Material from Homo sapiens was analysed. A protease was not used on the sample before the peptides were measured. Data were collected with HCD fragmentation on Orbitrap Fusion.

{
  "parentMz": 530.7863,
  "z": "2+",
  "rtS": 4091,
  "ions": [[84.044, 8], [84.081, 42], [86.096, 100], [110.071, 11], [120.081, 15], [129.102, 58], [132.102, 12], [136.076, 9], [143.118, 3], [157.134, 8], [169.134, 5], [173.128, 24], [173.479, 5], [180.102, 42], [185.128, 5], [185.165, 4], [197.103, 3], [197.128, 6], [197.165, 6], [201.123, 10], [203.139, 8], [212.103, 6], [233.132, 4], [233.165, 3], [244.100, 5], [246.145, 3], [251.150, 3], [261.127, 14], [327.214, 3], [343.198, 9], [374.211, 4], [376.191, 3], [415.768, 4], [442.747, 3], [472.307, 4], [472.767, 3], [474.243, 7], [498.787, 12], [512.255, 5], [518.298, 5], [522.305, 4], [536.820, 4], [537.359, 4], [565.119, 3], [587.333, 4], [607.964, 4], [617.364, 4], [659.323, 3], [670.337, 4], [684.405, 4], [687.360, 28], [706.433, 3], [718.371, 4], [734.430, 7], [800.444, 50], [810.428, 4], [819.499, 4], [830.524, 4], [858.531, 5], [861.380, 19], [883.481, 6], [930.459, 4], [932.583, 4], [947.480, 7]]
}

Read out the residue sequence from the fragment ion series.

With m/z 530.7863 and charge 2+, the precursor has a neutral mass of 1059.558 Da.

Starting from water plus a proton (19.018), the y series reads from the C-terminus:
y1 132.102: +113.084 = L/I
y2 246.145: +114.043 = N
y3 343.198: +97.053 = P
y4 474.243: +131.045 = M
y6 687.360: +213.117 = perhaps G + R, or N + V (order unknown)
y7 800.444: +113.084 = L/I
y8 947.480: +147.036 = M(+15.99)
Interval from the last y ion to the full peptide (MH+): 113.09 = L/I

The b series is read from the N-terminus and starts from a proton (1.007):
b2 261.127: +260.120 = perhaps L/I + M(+15.99), or P + Y (order unknown)
b3 374.211: +113.084 = L/I
b5 587.333: +213.122 = perhaps G + R, or N + V (order unknown)
b6 718.371: +131.038 = M
Mass difference, last b ion to MH+ minus H2O: 324.18 = residues left unassigned

Result: LM(ox)L<gap 213.122>MPNL, incomplete where a mass is shown. L stands for leucine or isoleucine, which have the same mass.

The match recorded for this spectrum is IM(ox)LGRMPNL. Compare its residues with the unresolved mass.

213.122 = GR (calculated 213.123)
Its calculated mass is 1059.557 Da, and the precursor gives 1059.558.

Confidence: near certain, 99%
Interpreted peaks:
immonium L/I	86.096
y1	132.102
b2-CH4SO	197.128
a2	233.132
y2	246.145
b2	261.127
int. LGR	327.214
y3	343.198
b3	374.211
y4	474.243
precursor-CH4SO++	498.787
b5	587.333
y6-NH3	670.337
y6	687.360
b6	718.371
y7	800.444
y8-CH4SO	883.481
y8-NH3	930.459
y8	947.480